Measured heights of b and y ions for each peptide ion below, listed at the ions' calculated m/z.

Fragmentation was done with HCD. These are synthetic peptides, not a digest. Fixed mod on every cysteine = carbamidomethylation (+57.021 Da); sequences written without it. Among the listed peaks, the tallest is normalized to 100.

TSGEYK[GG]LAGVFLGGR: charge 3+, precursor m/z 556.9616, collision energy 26
175.119 [2.00] <y1>
189.087 [22.00] <b2>
201.627 [2.00] <y4^2+>
232.140 [3.00] <y2>
246.108 [2.00] <b3>
275.161 [15.00] <y5^2+>
289.162 [48.00] <y3>
324.695 [4.00] <y6^2+>
375.151 [9.00] <b4>
388.724 [3.00] <y8^2+>
390.680 [1.00] <b6^2+>
402.246 [43.99] <y4>
445.266 [2.00] <y9^2+>
447.222 [5.00] <b7^2+>
482.740 [7.00] <b8^2+>
511.251 [8.00] <b9^2+>
538.214 [6.00] <b5>
549.314 [100.00] <y5>
560.785 [10.00] <b10^2+>
566.335 [8.00] <y10^2+>
634.320 [5.00] <b11^2+>
647.867 [15.00] <y11^2+>
648.383 [21.00] <y6>
690.862 [2.00] <b12^2+>
705.404 [68.02] <y7>
712.388 [3.00] <y12^2+>
719.372 [1.00] <b13^2+>
740.899 [35.01] <y13^2+>
776.441 [33.01] <y8>
780.352 [10.00] <b6>
784.415 [11.00] <y14^2+>
889.525 [9.00] <y9>
893.436 [10.00] <b7>
964.473 [7.00] <b8>
1021.495 [16.00] <b9>
1120.563 [12.00] <b10>
1267.632 [3.00] <b11>

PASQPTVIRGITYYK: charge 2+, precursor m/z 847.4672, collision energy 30
147.113 [14.28] <y1>
169.097 [28.56] <b2>
256.129 [21.42] <b3>
310.176 [25.00] <y2>
384.188 [42.85] <b4>
473.239 [10.71] <y3>
574.287 [10.71] <y4>
611.351 [7.14] <b12^2+>
655.877 [14.28] <y11^2+>
692.883 [7.14] <b13^2+>
763.422 [28.56] <y13^2+>
774.414 [7.14] <b14^2+>
798.941 [17.86] <y14^2+>
900.494 [7.14] <y7>
950.542 [3.57] <b9>
1013.578 [10.71] <y8>
1112.646 [7.14] <y9>
1120.647 [7.14] <b11>
1213.694 [7.14] <y10>
1221.695 [7.14] <b12>
1310.747 [100.00] <y11>
1384.758 [10.71] <b13>
1438.805 [3.57] <y12>
1525.837 [10.71] <y13>
1547.822 [3.57] <b14>

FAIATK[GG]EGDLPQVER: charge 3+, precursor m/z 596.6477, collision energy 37
175.119 [17.00] <y1>
219.113 [36.01] <b2>
304.162 [9.00] <y2>
314.674 [20.00] <y5^2+>
332.197 [6.00] <b3>
403.230 [18.01] <y3>
531.289 [18.99] <y4>
628.341 [100.00] <y5>
642.831 [3.00] <y10^2+>
693.355 [1.00] <y11^2+>
741.425 [34.01] <y6>
856.452 [7.00] <y7>
913.474 [34.01] <y8>
1042.516 [35.01] <y9>
1284.654 [4.00] <y10>
1385.702 [2.00] <y11>

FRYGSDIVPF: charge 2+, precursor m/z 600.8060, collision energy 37
166.086 [6.00] <y1>
263.139 [100.00] <y2>
304.177 [2.00] <b2>
726.321 [100.00] <b6>
839.405 [36.01] <b7>
938.473 [18.99] <b8>

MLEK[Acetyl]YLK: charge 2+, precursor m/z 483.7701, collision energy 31
147.113 [17.00] <y1>
245.132 [21.00] <b2>
260.197 [11.00] <y2>
374.174 [2.00] <b3>
418.250 [8.00] <y6^2+>
423.260 [22.00] <y3>
544.280 [3.00] <b4>
593.366 [29.00] <y4>
707.343 [1.00] <b5>
722.408 [100.00] <y5>
835.492 [62.99] <y6>

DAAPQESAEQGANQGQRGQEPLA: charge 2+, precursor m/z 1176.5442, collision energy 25
187.071 [2.00] <b2>
203.139 [4.00] <y2>
258.108 [2.00] <b3>
300.192 [34.01] <y3>
355.161 [16.00] <b4>
429.234 [8.00] <y4>
483.220 [3.00] <b5>
612.262 [8.00] <b6>
614.314 [3.00] <y6>
699.294 [5.00] <b7>
770.332 [8.00] <b8>
770.416 [3.00] <y7>
898.401 [25.00] <b18^2+>
899.374 [8.00] <b9>
935.438 [1.00] <y18^2+>
955.496 [13.00] <y9>
962.431 [4.00] <b19^2+>
1026.952 [21.00] <b20^2+>
1027.433 [15.00] <b10>
1047.994 [100.00] <y20^2+>
1075.478 [3.00] <b21^2+>
1083.512 [22.00] <y21^2+>
1084.454 [2.00] <b11>
1132.020 [9.00] <b22^2+>
1155.491 [4.00] <b12>
1197.597 [8.00] <y11>
1268.634 [3.00] <y12>
1325.656 [9.00] <y13>
1397.593 [2.00] <b14>
1453.714 [2.00] <y14>

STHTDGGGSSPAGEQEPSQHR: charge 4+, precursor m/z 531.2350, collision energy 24
312.178 [1.00] <y2>
312.664 [7.00] <y5^2+>
357.146 [1.00] <b8^2+>
400.662 [3.00] <b9^2+>
412.530 [50.00] <y11^3+>
441.541 [11.00] <y12^3+>
444.178 [4.00] <b10^2+>
534.247 [12.00] <y9^2+>
542.221 [1.00] <b5>
569.765 [11.00] <y10^2+>
618.292 [100.00] <y11^2+>
624.321 [11.00] <y5>
656.263 [3.00] <b7>
661.808 [12.00] <y12^2+>
705.324 [2.00] <y13^2+>
713.285 [8.00] <b8>
753.364 [2.00] <y6>
800.317 [9.00] <b9>
881.422 [2.00] <y7>
887.349 [9.00] <b10>

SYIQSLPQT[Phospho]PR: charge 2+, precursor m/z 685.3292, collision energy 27
175.119 [2.00] <y1>
251.103 [35.01] <b2>
272.172 [30.00] <y2>
339.652 [4.00] <y5^2+>
364.187 [14.00] <b3>
453.186 [4.00] <y3>
492.245 [6.00] <b4>
560.282 [7.00] <y9^2+>
579.277 [7.00] <b5>
678.297 [100.00] <y5>
791.381 [16.00] <y6>
878.413 [49.00] <y7>
1006.472 [7.00] <y8>
1119.556 [6.00] <y9>

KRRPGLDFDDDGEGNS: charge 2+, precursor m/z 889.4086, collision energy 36
220.093 [2.00] <y2>
277.114 [2.00] <y3>
285.203 [4.00] <b2>
441.304 [11.00] <b3>
463.178 [2.00] <y5>
485.783 [3.00] <b8^2+>
543.296 [68.99] <b9^2+>
578.205 [2.00] <y6>
600.810 [75.00] <b10^2+>
658.323 [100.00] <b11^2+>
686.834 [3.00] <b12^2+>
693.232 [2.00] <y7>
708.463 [2.00] <b6>
751.355 [14.00] <b13^2+>
779.866 [4.00] <b14^2+>
823.490 [14.00] <b7>
825.361 [2.00] <y15^2+>
836.887 [11.00] <b15^2+>
955.328 [3.00] <y9>
1085.585 [3.00] <b9>
1200.612 [1.00] <b10>
1337.513 [2.00] <y13>

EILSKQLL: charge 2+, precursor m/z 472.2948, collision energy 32
132.102 [100.00] <y1>
243.134 [43.99] <b2>
245.186 [18.99] <y2>
351.231 [5.00] <y6^2+>
373.245 [13.00] <y3>
501.340 [25.00] <y4>
571.345 [22.00] <b5>
588.372 [60.99] <y5>
699.404 [18.99] <b6>
701.456 [47.00] <y6>
812.488 [9.00] <b7>